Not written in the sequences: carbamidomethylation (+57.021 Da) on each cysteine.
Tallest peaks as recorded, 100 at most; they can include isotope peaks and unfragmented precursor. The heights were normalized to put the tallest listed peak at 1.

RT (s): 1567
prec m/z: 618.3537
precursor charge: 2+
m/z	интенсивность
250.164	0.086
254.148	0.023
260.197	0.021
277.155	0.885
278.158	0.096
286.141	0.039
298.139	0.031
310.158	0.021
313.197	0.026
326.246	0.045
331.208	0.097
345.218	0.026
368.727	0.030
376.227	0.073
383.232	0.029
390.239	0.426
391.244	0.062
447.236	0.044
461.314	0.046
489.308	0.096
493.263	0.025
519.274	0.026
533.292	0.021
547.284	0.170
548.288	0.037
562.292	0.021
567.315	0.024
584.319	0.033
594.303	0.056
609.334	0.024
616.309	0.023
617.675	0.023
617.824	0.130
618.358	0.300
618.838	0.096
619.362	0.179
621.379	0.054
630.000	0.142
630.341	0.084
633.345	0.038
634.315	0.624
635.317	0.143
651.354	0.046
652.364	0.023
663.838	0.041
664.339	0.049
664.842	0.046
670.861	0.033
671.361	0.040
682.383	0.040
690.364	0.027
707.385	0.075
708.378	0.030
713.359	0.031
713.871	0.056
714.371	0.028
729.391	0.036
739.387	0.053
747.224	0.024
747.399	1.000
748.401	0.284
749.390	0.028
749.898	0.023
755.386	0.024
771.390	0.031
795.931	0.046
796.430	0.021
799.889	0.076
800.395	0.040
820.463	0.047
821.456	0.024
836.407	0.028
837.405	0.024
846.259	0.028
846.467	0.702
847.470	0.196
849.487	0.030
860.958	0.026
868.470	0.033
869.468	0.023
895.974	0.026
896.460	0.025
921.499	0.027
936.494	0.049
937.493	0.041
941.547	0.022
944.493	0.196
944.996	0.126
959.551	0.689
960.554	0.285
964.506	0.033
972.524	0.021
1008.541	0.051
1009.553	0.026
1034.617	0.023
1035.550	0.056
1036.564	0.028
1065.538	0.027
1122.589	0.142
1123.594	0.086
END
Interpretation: LYLVLSSEGVR (very high, 99%)
Elemental formula: C56H94N14O17
Monoisotopic mass: 1234.6921 Da
Mass error: +0.6 ppm
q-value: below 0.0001
Measured neutral mass: 1234.693 Da
Fragment matches: b2 = 277.155, b2 isotope = 278.158, int EGV = 286.141, y3-H2O = 313.197, int LVL = 326.246, y3 = 331.208, b3 = 390.239, b3 isotope = 391.244, a4 = 461.314, b4 = 489.308, y5 = 547.284, y5 isotope = 548.288, y6-H2O = 616.309, y6 = 634.315, y6 isotope = 635.317, y7-H2O = 729.391, y7 = 747.399, y7 isotope = 748.401, y8 = 846.467, y8 isotope = 847.470, y9-H2O = 941.547, y9 = 959.551, y9 isotope = 960.554

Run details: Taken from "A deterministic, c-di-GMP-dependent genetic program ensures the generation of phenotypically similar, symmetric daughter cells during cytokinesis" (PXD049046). Species: Myxococcus xanthus. Recorded for this sample: material: cells; treatment: biotin 100 µM and cephalexin 35 µg/ml; time: 4 h; medium: 1% CTT liquid medium; extract: streptavidin enrichment of biotinylated proteins, on-bead tryptic digest. The proteins underwent trypsin digestion. MS2 spectra: HCD, acquired on Orbitrap Exploris 480.